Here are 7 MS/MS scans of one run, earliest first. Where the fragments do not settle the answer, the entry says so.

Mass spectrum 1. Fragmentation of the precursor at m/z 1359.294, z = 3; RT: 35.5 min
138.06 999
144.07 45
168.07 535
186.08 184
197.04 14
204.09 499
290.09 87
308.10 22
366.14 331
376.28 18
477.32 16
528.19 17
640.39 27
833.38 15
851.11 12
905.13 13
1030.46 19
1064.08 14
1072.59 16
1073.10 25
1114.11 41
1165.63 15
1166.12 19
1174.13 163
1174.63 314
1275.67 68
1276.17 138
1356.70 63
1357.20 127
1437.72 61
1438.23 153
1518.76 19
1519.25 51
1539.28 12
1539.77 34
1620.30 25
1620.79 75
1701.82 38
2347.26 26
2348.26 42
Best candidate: [TMT6plex]-TIEQERN[Glycan:HexNAc4Hex5NeuGc1]ASFVYTK[TMT6plex] selected as M+2 [probable, 90%]
Peak identities:
- y1 +K[TMT6plex], 376.28
- y2 +T, 477.32
- y3 +Y, 640.39
- ox HexNAc fragment, 138.06
- ox HexNAc fragment, 144.07
- ox HexNAc-2H2O, 168.07
- ox HexNAc-H2O, 186.08
- ox HexNAc, 204.09
- ox NeuGc-H2O, 290.09
- ox NeuGc, 308.10
- ox HexHexNAc, 366.14
- ox Hex2HexNAc, 528.19
- Y0^2, 1072.59
- Y1^2, 1174.13
- Y2^2, 1275.67
- Y3^2, 1356.70
- Y4^2, 1437.72
- Y5^2, 1518.76
- Y1, 2347.26
- Y0^2 isotope, 1073.10
- Y1^2 isotope, 1174.63
- Y2^2 isotope, 1276.17
- Y3^2 isotope, 1357.20
- Y4^2 isotope, 1438.23
- Y5^2 isotope, 1519.25
- Y1 isotope, 2348.26

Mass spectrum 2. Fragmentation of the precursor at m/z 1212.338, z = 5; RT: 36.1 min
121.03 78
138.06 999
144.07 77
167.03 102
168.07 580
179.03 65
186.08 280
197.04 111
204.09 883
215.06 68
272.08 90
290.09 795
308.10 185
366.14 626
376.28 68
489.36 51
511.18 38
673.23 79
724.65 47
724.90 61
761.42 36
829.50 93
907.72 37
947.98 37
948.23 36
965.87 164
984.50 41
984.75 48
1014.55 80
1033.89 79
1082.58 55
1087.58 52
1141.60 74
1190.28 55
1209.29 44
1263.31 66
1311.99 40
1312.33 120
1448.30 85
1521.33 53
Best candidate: no confident match

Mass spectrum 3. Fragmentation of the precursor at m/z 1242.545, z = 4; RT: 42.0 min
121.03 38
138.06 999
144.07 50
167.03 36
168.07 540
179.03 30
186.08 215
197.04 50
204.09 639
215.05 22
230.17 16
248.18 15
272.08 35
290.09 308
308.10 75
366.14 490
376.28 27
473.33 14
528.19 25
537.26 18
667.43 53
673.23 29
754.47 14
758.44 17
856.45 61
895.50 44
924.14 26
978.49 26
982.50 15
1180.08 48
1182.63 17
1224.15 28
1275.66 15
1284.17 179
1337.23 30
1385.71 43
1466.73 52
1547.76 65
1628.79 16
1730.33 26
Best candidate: no confident match

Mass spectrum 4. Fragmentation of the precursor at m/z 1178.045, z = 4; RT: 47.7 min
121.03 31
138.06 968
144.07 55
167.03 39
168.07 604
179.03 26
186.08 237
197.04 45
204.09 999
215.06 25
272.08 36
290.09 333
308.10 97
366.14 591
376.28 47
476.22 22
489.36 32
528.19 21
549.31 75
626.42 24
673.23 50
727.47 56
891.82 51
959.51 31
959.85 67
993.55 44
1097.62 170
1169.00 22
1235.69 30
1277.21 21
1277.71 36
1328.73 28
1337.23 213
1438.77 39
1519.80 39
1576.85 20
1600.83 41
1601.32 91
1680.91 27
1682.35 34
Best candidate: [TMT6plex]-VN[Glycan:HexNAc4Hex5NeuGc2]LSFPSAQSLPASDTHLK[TMT6plex] selected as M+2 [probable, 90%]
Peak identities:
- y1 +K[TMT6plex], 376.28
- y2 +L, 489.36
- y3 +H, 626.42
- y4 +T, 727.47
- y8, 1097.62
- y8^2, 549.31
- y14, 1680.91
- ox HexNAc fragment, 138.06
- ox HexNAc fragment, 144.07
- ox HexNAc-2H2O, 168.07
- ox HexNAc-H2O, 186.08
- ox HexNAc, 204.09
- ox NeuGc-H2O, 290.09
- ox NeuGc, 308.10
- ox HexHexNAc, 366.14
- ox Hex2HexNAc, 528.19
- Y1^3, 891.82
- Y2^3, 959.51
- Y0^2, 1235.69
- Y1^2, 1337.23
- Y2^2, 1438.77
- Y3^2, 1519.80
- Y4^2, 1600.83
- Y2^3 isotope, 959.85
- Y4^2 isotope, 1601.32

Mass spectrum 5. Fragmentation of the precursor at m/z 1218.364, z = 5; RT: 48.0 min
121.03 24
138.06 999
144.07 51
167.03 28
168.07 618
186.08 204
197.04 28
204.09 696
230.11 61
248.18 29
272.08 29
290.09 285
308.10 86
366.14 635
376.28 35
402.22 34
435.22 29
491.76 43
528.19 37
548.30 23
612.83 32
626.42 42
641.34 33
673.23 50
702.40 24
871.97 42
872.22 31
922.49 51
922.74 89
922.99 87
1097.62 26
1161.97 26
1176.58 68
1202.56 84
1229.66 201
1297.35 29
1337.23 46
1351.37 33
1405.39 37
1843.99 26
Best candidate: unassigned

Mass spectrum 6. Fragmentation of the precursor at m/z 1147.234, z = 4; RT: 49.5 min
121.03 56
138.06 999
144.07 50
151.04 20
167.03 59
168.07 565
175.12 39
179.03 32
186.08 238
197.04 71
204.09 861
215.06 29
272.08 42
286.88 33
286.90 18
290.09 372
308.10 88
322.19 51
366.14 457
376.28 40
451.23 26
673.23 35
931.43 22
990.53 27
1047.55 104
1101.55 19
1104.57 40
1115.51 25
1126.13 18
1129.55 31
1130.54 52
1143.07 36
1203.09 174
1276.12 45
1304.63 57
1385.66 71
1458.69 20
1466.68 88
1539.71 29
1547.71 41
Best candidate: no peptide assigned

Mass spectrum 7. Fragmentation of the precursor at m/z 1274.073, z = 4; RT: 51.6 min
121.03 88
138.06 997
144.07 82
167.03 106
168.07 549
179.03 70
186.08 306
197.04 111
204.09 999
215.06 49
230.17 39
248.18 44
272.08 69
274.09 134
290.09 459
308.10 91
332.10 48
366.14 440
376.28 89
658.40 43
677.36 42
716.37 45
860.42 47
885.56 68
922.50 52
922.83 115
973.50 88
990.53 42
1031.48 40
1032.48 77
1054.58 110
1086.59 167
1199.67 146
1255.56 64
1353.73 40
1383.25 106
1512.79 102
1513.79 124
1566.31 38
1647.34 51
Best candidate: unassigned

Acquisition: The sample is from Mus musculus. Plasma from pre-diabetic NOD mice (a type 1 diabetes model) was profiled as whole depleted plasma and as plasma-derived extracellular vesicle fractions. The aim was to test whether parallel analysis increases proteome depth and helps find tissue-enriched proteins. The sample: strain: NOD; fraction: HiRIEF fraction 01. The protease here was trypsin. Data were collected with HCD fragmentation on Q Exactive HF.